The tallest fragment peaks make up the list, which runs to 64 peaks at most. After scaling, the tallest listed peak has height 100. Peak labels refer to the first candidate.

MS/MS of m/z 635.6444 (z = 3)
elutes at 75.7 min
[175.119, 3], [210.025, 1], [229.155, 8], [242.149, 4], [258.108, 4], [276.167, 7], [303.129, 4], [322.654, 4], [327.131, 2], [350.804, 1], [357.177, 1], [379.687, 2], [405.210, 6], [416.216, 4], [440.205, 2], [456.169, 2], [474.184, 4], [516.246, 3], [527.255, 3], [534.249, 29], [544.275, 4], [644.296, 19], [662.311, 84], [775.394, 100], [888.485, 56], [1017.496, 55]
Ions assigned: 175.119 y1, 276.167 y2, 405.210 y3, 534.249 y4, 662.311 y5, 775.394 y6, 888.485 y7, 303.129 b3, 416.216 b4, 544.275 b5, 516.246 y4-H2O, 644.296 y5-H2O, 322.654 y5-H2O^2, 379.687 y6-NH3^2, 242.149 internal QL, 258.108 internal QE, 357.177 internal LQD, 474.184 internal DTQE
Candidates:
1. SSQLQDTQELLQEETR 0.99
Molecular formula: C77H129N23O33
Monoisotopic mass: 1903.9123 Da
Mass error: -0.5 ppm
Bond coverage: 10 of 15
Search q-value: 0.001
Source protein: Myosin-11 (MYH11, P35749)
Organism: Homo sapiens
Cleavage: one end was not made by the enzyme
Residues whose order the peaks leave open: S1-Q3, D6-E9

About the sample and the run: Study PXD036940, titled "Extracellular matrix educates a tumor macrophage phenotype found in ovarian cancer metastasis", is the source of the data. The origin of the sample is Homo sapiens. Recorded for this sample: clinical group: ovarian cancer metastasis; extract: ECM enrichment, urea solubilization, trypsin digest. Cleaved with trypsin. The peptides were measured on Q Exactive.